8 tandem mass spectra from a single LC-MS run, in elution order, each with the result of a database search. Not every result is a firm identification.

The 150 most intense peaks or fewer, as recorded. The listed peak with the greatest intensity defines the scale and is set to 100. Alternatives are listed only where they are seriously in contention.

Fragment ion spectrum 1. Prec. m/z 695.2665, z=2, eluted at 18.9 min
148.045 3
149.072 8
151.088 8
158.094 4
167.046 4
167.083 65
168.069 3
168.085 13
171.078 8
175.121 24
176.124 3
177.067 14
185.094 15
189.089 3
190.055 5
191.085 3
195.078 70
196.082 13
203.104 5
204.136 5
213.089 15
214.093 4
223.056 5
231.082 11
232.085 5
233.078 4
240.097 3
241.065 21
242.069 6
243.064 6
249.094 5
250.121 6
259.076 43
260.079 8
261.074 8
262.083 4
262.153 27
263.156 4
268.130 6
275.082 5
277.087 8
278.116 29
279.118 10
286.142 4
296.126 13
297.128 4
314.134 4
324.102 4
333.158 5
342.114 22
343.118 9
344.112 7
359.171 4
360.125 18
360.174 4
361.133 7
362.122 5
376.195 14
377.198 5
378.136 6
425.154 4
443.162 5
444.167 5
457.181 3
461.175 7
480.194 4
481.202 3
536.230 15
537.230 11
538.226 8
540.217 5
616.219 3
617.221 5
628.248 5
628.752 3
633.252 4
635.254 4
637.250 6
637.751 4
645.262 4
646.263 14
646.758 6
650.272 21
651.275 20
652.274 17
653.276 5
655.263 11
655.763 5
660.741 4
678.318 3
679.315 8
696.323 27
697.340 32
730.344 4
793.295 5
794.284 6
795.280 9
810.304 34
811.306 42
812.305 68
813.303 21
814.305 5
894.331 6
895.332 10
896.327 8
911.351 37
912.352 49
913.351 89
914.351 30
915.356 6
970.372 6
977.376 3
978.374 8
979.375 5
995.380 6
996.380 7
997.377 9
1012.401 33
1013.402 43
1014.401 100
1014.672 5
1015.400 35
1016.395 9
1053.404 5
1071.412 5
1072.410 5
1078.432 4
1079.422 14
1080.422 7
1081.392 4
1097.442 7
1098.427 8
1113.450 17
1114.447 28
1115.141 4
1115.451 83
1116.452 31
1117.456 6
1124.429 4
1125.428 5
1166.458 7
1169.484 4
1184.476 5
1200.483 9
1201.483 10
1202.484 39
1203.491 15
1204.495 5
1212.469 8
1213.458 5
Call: (+42.01)-M(+15.99)STTTC(+57.02)NC(+57.02)NSR
How sure: 90%
Precursor mass error: +4.7 ppm; Neutral mass: 1388.518 Da
Interpreted peaks: 158.094 y1-17 | 175.121 y1 | 176.124 y1 isotope | 190.055 b1 | 213.089 b2-64 | 214.093 b2-64 isotope | 249.094 a2 | 259.076 b2-18 | 260.079 b2-18 isotope | 262.153 y2 | 263.156 y2 isotope | 277.087 b2 | 314.134 b3-64 | 359.171 y3-17 | 360.125 b3-18 | 361.133 b3-18 isotope | 376.195 y3 | 377.198 y3 isotope | 378.136 b3 | 461.175 b4-18 | 536.230 y4 | 537.230 y4 isotope | 633.252 y5-17 | 650.272 y5 | 810.304 y6 | 894.331 y7-17 | 911.351 y7 | 995.380 y8-17 | 996.380 y8-17 isotope | 997.377 y8-17 2nd isotope | 1012.401 y8 | 1113.450 y9 | 1200.483 y10 | 1201.483 y10 isotope

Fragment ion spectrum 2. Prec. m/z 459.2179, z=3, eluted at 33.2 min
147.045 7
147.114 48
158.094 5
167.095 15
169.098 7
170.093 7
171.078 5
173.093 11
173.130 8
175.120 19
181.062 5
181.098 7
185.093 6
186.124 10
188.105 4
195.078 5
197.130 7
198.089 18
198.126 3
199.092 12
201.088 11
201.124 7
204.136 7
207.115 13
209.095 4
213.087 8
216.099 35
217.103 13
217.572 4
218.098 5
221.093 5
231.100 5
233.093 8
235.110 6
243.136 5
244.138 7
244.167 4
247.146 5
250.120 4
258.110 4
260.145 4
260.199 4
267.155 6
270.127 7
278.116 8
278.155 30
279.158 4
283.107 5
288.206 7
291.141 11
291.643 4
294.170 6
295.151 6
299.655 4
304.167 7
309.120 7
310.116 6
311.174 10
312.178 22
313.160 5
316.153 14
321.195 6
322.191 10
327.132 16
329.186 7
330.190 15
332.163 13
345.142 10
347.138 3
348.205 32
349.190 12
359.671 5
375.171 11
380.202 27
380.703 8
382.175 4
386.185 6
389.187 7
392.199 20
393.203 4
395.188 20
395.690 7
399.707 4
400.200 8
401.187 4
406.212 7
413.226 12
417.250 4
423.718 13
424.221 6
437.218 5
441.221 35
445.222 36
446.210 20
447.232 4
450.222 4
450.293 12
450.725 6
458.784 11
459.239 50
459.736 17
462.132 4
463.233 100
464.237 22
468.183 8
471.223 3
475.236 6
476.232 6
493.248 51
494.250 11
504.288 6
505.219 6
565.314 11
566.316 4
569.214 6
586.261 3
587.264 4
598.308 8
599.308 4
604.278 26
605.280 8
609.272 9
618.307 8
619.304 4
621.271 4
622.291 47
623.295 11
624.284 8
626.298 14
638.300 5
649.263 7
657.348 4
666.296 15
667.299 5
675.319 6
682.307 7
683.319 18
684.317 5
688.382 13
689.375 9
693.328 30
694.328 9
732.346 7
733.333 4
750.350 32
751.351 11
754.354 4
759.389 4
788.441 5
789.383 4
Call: (+57.02)-KYNYGAETNMK
How sure: 65%
Could also be: K(+57.02)YNYGAETNMK 5%
Neutral mass: 1374.632 Da
Interpreted peaks (best match): 147.114 y1 | 173.093 int AE-28 | 186.124 b1 | 188.105 int TN-28 | 198.089 int TN-18 | 201.088 int AE | 213.087 int ET-18 | 216.099 int TN | 217.103 int TN isotope | 221.093 int YG | 231.100 int ET | 250.120 int YN-28 | 258.110 int GAE | 260.145 y2-18 | 278.116 int YN | 278.155 y2 | 279.158 y2 isotope | 321.195 a2 | 327.132 int ETN-18 | 332.163 b2-17 | 345.142 int ETN | 349.190 b2 | 375.171 y3-17 | 392.199 y3 | 393.203 y3 isotope | 445.222 b3-18 | 446.210 b3-17 | 463.233 b3 | 464.237 b3 isotope | 475.236 y4-18 | 493.248 y4 | 494.250 y4 isotope | 604.278 y5-18 | 605.280 y5-18 isotope | 609.272 b4-17 | 622.291 y5 | 623.295 y5 isotope | 626.298 b4 | 666.296 b5-17 | 667.299 b5-17 isotope | 675.319 y6-18 | 683.319 b5 | 684.317 b5 isotope | 693.328 y6 | 694.328 y6 isotope | 732.346 y7-18 | 750.350 y7 | 751.351 y7 isotope | 754.354 b6

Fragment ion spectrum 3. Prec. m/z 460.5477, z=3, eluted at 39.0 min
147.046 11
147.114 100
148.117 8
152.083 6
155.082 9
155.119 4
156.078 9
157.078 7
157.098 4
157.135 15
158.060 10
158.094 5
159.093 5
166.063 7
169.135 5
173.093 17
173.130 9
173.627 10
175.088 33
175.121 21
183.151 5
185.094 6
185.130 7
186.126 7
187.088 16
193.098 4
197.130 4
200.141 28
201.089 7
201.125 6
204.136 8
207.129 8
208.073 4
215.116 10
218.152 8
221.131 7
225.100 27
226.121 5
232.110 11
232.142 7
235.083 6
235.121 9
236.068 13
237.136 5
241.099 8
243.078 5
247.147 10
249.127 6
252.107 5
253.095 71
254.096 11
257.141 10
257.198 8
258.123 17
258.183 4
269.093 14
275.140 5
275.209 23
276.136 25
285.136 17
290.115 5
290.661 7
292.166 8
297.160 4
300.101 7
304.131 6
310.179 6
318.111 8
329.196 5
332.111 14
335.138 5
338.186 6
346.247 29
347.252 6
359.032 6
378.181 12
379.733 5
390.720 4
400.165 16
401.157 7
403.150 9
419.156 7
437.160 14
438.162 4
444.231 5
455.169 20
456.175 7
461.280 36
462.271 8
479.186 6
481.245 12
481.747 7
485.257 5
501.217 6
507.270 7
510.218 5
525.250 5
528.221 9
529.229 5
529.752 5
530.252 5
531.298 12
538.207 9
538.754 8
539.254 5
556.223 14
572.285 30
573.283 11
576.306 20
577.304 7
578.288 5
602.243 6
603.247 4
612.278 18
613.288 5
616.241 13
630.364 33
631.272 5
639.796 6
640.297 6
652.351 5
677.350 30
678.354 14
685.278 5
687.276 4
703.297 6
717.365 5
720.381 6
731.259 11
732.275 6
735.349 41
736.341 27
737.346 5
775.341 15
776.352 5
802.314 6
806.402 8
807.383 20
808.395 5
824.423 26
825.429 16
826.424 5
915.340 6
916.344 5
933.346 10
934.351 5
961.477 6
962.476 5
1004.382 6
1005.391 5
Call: TW(+15.99)DHFTDDAKK
How sure: 90%
Precursor mass error: +4.3 ppm; Protein: Egg-specific protein (693022, Q17219); Protein positions: 160-170; Neutral mass: 1378.621 Da
Interpreted peaks: 147.114 y1 | 148.117 y1 isotope | 159.093 Imm-W | 173.627 y3^2 | 257.198 y2-18 | 258.183 y2-17 | 275.209 y2 | 276.136 a2 | 304.131 b2 | 332.111 int TDD | 346.247 y3 | 347.252 y3 isotope | 400.165 int DHF | 403.150 int TDDA | 419.156 b3 | 455.169 int W(+15.99)DH | 456.175 int W(+15.99)DH isotope | 481.245 y8^2 | 481.747 y8^2 isotope | 528.221 a4 | 529.229 a4 isotope | 529.752 y9-18^2 | 530.252 y9-18^2 isotope | 538.207 b4-18 | 538.754 y9^2 | 539.254 y9^2 isotope | 556.223 b4 | 576.306 y5 | 577.304 y5 isotope | 602.243 int W(+15.99)DHF | 603.247 int W(+15.99)DHF isotope | 639.796 y10^2 | 640.297 y10^2 isotope | 677.350 y6 | 678.354 y6 isotope | 685.278 b5-18 | 703.297 b5 | 806.402 y7-18 | 824.423 y7 | 825.429 y7 isotope | 961.477 y8 | 962.476 y8 isotope

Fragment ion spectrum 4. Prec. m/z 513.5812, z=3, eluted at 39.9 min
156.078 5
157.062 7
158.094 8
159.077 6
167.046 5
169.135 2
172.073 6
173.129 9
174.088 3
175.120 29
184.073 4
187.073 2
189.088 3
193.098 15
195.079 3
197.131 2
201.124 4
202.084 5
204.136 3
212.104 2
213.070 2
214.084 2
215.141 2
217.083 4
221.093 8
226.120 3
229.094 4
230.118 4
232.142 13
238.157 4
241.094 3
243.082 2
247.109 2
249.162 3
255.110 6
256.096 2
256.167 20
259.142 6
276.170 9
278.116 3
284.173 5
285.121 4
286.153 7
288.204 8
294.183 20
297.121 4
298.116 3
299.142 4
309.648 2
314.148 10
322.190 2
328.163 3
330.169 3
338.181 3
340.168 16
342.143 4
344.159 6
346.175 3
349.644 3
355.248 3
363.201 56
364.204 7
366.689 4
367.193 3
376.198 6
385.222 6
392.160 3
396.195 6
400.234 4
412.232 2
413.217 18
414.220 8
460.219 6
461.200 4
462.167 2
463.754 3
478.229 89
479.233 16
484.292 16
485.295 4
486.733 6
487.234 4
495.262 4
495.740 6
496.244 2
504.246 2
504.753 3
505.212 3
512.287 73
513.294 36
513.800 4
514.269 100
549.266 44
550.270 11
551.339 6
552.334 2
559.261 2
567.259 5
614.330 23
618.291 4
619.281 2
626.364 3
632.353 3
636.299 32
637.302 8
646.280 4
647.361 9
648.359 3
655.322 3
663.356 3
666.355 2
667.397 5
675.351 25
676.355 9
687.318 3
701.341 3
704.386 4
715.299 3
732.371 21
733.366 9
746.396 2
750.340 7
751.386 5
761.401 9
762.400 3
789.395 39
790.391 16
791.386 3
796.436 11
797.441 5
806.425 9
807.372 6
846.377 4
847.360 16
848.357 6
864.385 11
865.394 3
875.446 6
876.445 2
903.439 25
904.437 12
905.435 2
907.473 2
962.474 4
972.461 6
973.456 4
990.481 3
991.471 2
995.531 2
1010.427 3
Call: (+42.01)-DRVVYGGNSADSTR
How sure: 90%
Precursor mass error: +6.3 ppm; Neutral mass: 1537.722 Da
Interpreted peaks: 158.094 y1-17 | 159.077 int SA | 172.073 int GN | 174.088 int NS-28 | 175.120 y1 | 184.073 int NS-18 | 187.073 int AD | 189.088 int ST | 193.098 int YG-28 | 202.084 int NS | 221.093 int YG | 229.094 int GGN | 259.142 y2-17 | 276.170 y2 | 278.116 int YGG | 286.153 a2 | 297.121 b2-17 | 309.648 y6-18^2 | 314.148 b2 | 338.181 b5^2 | 346.175 y3-17 | 355.248 int RVV | 363.201 y3 | 364.204 y3 isotope | 366.689 b6^2 | 367.193 b6^2 isotope | 385.222 a3 | 392.160 int YGGN | 413.217 b3 | 414.220 b3 isotope | 460.219 y4-18 | 461.200 y4-17 | 478.229 y4 | 479.233 y4 isotope | 486.733 b9-18^2 | 487.234 b9-18^2 isotope | 495.262 b4-17 | 495.740 b9^2 | 496.244 b9^2 isotope | 549.266 y5 | 550.270 y5 isotope | 618.291 y6-18 | 636.299 y6 | 637.302 y6 isotope | 675.351 b5 | 676.355 b5 isotope | 732.371 b6 | 750.340 y7 | 761.401 a7 | 762.400 a7 isotope | 789.395 b7 | 790.391 b7 isotope | 807.372 y8 | 846.377 y9-18 | 847.360 y9-17 | 848.357 y9-17 isotope | 864.385 y9 | 865.394 y9 isotope | 875.446 a8 | 876.445 a8 isotope | 903.439 b8 | 904.437 b8 isotope | 905.435 b8 2nd isotope | 962.474 a9 | 972.461 b9-18 | 973.456 b9-18 isotope | 990.481 b9 | 1010.427 y10-17

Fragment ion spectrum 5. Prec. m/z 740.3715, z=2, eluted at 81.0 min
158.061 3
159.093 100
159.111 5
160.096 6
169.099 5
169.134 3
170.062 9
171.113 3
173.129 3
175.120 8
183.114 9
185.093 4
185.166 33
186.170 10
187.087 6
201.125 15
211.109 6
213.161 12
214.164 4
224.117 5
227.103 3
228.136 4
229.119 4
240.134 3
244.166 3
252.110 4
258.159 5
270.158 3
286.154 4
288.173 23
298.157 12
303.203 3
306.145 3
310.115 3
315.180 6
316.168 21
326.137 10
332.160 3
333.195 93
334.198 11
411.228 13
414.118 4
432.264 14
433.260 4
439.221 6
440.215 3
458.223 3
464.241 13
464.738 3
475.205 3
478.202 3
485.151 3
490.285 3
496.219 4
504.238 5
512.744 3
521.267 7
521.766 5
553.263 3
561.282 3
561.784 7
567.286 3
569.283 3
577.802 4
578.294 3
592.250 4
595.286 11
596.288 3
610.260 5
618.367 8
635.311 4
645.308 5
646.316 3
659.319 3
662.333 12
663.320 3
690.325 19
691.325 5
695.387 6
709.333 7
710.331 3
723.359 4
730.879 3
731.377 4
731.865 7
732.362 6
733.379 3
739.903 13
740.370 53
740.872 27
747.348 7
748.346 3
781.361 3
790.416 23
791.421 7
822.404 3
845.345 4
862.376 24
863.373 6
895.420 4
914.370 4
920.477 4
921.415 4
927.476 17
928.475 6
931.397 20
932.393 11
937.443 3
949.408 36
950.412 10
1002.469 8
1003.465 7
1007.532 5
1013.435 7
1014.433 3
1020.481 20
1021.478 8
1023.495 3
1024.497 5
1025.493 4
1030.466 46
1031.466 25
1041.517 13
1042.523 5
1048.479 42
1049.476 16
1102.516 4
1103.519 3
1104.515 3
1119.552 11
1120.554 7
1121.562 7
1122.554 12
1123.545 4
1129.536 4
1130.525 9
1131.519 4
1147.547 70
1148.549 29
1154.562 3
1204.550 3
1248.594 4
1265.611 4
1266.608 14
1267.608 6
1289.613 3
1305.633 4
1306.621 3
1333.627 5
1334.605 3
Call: (-18.01)-EVDINHGDSVVWK
How sure: 75%
Neutral mass: 1478.728 Da
Interpreted peaks: 159.093 Imm-W | 160.096 Imm-W isotope | 183.114 a2 | 201.125 int DI-28 | 211.109 b2 | 224.117 int NH-28 | 228.136 int IN | 229.119 int DI | 252.110 int NH | 310.115 int HGD | 316.168 y2-17 | 326.137 b3 | 333.195 y2 | 334.198 y2 isotope | 411.228 a4 | 432.264 y3 | 439.221 b4 | 464.241 y8^2 | 475.205 b9^2 | 521.267 y9^2 | 521.766 y9^2 isotope | 553.263 b5 | 577.802 y10^2 | 618.367 y5 | 662.333 a6 | 690.325 b6 | 691.325 b6 isotope | 740.370 precursor^2 | 740.872 precursor^2 isotope | 747.348 b7 | 748.346 b7 isotope | 790.416 y7 | 791.421 y7 isotope | 845.345 b8-17 | 862.376 b8 | 863.373 b8 isotope | 921.415 a9 | 927.476 y8 | 928.475 y8 isotope | 931.397 b9-18 | 932.393 b9-18 isotope | 949.408 b9 | 950.412 b9 isotope | 1020.481 a10 | 1021.478 a10 isotope | 1024.497 y9-17 | 1025.493 y9-17 isotope | 1030.466 b10-18 | 1031.466 b10-18 isotope | 1041.517 y9 | 1042.523 y9 isotope | 1048.479 b10 | 1049.476 b10 isotope | 1119.552 a11 | 1120.554 a11 isotope | 1121.562 a11 2nd isotope | 1129.536 b11-18 | 1130.525 b11-17 | 1131.519 b11-17 isotope | 1147.547 b11 | 1148.549 b11 isotope | 1305.633 a12 | 1333.627 b12

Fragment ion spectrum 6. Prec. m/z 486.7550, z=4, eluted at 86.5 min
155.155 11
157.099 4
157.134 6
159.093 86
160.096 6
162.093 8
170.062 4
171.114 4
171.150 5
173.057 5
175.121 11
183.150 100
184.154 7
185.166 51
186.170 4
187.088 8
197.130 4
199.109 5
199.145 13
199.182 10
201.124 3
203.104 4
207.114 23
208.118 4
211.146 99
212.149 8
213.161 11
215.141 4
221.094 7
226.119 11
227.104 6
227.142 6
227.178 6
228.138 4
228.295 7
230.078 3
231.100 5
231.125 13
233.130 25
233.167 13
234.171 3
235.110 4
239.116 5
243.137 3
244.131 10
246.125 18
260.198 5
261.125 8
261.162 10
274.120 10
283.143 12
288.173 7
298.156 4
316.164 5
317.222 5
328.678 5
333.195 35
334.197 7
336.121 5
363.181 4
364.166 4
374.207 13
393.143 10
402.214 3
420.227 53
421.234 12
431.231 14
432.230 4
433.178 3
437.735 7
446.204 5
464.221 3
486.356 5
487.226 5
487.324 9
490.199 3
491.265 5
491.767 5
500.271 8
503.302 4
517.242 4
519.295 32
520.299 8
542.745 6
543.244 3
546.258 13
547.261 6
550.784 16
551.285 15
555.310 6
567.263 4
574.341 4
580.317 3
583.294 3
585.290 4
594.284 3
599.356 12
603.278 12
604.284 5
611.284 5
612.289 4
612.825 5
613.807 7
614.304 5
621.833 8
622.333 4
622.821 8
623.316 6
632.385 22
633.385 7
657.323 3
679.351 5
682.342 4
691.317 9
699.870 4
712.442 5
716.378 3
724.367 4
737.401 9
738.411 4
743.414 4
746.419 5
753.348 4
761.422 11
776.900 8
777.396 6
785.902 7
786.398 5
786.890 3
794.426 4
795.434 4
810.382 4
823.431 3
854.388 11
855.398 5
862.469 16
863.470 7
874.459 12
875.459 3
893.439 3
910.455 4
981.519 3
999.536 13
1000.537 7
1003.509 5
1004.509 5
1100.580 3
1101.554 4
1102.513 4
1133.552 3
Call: (+26.02)-IAYGDGVDKHTELVSWK
How sure: 85%
Precursor mass error: +6.2 ppm; Neutral mass: 1942.991 Da
Interpreted peaks: 157.099 int GV | 159.093 Imm-W | 160.096 Imm-W isotope | 173.057 int GD | 183.150 a2 | 184.154 a2 isotope | 185.166 int LV-28 | 186.170 int LV-28 isotope | 203.104 int TE-28 | 207.114 int AY-28 | 208.118 int AY-28 isotope | 211.146 b2 | 212.149 b2 isotope | 213.161 int LV | 215.141 int EL-28 | 221.094 int YG | 230.078 int GDG | 231.100 int TE | 235.110 int AY | 239.116 int HT | 243.137 int EL | 244.131 int DK | 246.125 int SW-28 | 274.120 int SW | 316.164 y2-17 | 333.195 y2 | 334.197 y2 isotope | 336.121 int YGD | 374.207 b3 | 393.143 int YGDG | 402.214 y3-18 | 420.227 y3 | 421.234 y3 isotope | 431.231 b4 | 432.230 b4 isotope | 491.265 y8-18^2 | 491.767 y8-18^2 isotope | 500.271 y8^2 | 519.295 y4 | 520.299 y4 isotope | 546.258 b5 | 547.261 b5 isotope | 555.310 y9-18^2 | 583.294 b11-18^2 | 603.278 b6 | 604.284 b6 isotope | 612.825 y10-18^2 | 621.833 y10^2 | 622.333 y10^2 isotope | 632.385 y5 | 633.385 y5 isotope | 699.870 y12^2 | 743.414 y6-18 | 761.422 y6 | 776.900 y14-18^2 | 777.396 y14-18^2 isotope | 785.902 y14^2 | 786.398 y14^2 isotope | 862.469 y7 | 863.470 y7 isotope | 981.519 y8-18 | 999.536 y8 | 1000.537 y8 isotope

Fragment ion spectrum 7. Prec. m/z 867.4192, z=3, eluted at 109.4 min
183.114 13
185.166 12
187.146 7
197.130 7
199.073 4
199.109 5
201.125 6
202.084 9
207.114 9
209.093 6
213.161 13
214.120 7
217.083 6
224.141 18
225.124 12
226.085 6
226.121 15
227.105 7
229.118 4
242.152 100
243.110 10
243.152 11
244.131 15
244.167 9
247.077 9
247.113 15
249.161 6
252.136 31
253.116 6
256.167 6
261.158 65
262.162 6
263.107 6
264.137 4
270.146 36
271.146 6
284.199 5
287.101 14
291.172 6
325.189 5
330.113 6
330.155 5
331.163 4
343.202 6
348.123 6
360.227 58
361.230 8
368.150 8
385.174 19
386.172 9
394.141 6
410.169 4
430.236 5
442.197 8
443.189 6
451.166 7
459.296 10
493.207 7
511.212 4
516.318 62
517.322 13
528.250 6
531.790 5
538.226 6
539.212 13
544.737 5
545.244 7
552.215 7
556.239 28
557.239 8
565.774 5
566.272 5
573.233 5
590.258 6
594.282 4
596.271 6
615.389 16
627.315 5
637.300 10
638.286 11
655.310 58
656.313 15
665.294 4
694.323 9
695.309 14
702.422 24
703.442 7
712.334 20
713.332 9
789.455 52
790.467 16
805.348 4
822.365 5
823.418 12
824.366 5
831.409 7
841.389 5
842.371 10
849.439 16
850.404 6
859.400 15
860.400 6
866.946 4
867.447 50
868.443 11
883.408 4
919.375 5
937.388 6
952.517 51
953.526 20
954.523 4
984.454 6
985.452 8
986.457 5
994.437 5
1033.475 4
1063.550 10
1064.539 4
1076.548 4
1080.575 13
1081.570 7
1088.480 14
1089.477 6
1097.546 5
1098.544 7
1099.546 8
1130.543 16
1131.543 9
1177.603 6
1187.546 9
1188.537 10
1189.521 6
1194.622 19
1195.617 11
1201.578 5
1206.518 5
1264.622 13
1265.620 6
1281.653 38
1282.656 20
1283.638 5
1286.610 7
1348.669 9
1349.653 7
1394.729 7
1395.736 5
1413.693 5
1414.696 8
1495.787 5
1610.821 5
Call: (+42.01)-NIDGNVGFMDTLSNQYSSVGVVNK
How sure: 55%
Neutral mass: 2599.236 Da
Interpreted peaks: 183.114 int LS-18 | 199.073 int DT-18 | 201.125 int LS | 202.084 int SN | 214.120 int NV | 217.083 int DT | 229.118 int ID | 242.152 a2 | 243.110 int NQ | 244.131 y2-17 | 247.077 int MD | 252.136 b2-18 | 256.167 int VGV | 261.158 y2 | 262.162 y2 isotope | 270.146 b2 | 287.101 int DGN | 330.113 int MDT-18 | 331.163 int SSVG | 343.202 y3-17 | 348.123 int MDT | 360.227 y3 | 361.230 y3 isotope | 368.150 b3-17 | 385.174 b3 | 386.172 int DGNV | 442.197 b4 | 451.166 int GFMD | 459.296 y4 | 493.207 int SNQY | 516.318 y5 | 517.322 y5 isotope | 531.790 y10-18^2 | 538.226 b5-18 | 539.212 b5-17 | 556.239 b5 | 557.239 b5 isotope | 615.389 y6 | 627.315 a6 | 637.300 b6-18 | 638.286 b6-17 | 655.310 b6 | 656.313 b6 isotope | 694.323 b7-18 | 695.309 b7-17 | 702.422 y7 | 712.334 b7 | 713.332 b7 isotope | 789.455 y8 | 831.409 a8 | 841.389 b8-18 | 842.371 b8-17 | 859.400 b8 | 860.400 b8 isotope | 952.517 y9 | 953.526 y9 isotope | 954.523 y9 2nd isotope | 1063.550 y10-17 | 1080.575 y10 | 1081.570 y10 isotope | 1099.546 y21-18^2 | 1177.603 y11-17 | 1194.622 y11 | 1195.617 y11 isotope | 1206.518 b11 | 1264.622 y12-17 | 1265.620 y12-17 isotope | 1281.653 y12 | 1282.656 y12 isotope | 1394.729 y13 | 1395.736 y13 isotope | 1495.787 y14 | 1610.821 y15

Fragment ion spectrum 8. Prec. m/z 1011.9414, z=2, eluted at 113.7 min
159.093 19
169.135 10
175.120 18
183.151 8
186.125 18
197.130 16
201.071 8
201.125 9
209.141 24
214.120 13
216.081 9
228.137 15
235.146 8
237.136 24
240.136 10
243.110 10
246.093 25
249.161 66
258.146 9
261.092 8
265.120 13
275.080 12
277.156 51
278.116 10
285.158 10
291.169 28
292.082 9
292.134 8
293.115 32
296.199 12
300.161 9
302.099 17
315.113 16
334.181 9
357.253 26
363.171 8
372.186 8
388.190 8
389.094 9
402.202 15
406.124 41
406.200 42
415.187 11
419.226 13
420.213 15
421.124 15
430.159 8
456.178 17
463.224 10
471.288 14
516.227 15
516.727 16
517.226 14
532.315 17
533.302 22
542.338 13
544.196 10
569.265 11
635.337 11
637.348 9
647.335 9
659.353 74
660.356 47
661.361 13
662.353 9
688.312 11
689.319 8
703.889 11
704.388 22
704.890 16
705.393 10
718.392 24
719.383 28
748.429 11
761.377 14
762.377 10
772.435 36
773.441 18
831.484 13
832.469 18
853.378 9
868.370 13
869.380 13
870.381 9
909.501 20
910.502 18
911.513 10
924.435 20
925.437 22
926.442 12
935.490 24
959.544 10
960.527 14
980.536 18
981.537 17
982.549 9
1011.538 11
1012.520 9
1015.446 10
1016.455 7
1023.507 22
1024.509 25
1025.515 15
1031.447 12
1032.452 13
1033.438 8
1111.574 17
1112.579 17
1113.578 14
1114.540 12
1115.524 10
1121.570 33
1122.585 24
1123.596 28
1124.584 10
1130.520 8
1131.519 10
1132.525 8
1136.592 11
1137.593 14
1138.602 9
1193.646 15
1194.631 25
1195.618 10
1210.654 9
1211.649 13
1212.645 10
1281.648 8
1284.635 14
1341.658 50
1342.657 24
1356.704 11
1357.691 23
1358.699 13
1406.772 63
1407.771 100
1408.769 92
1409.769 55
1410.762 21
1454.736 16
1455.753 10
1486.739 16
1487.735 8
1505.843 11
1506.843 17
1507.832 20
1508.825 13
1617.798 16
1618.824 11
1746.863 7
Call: MNC(+57.02)MEYAYQLWLQ(+0.98)GSK
How sure: 60%
Could also be: MNC(+57.02)MEYAYQ(+0.98)LWLQGSK 30%
Neutral mass: 2021.868 Da
Interpreted peaks (best match): 159.093 Imm-W | 246.093 b2 | 291.169 y3 | 389.094 b3-17 | 402.202 y4-18 | 406.124 b3 | 420.213 y4 | 533.302 y5 | 719.383 y6 | 832.469 y7 | 960.527 y8 | 1123.596 y9 | 1194.631 y10 | 1357.691 y11 | 1358.699 y11 isotope | 1486.739 y12 | 1487.735 y12 isotope | 1617.798 y13

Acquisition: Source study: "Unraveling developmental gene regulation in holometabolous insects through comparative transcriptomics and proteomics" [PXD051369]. Sample: Bombyx mori. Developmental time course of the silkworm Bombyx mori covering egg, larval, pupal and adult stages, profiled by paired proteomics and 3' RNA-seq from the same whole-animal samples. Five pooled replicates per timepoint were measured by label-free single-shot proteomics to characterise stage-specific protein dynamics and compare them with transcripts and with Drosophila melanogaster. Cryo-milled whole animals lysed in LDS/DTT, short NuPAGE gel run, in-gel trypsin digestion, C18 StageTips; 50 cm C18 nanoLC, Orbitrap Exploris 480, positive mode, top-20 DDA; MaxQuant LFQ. Experimental condition: material: whole animal; time: egg, freshly laid (white); stage: egg. Protease used: trypsin. Acquisition details: instrument Orbitrap Exploris 480, fragmentation HCD.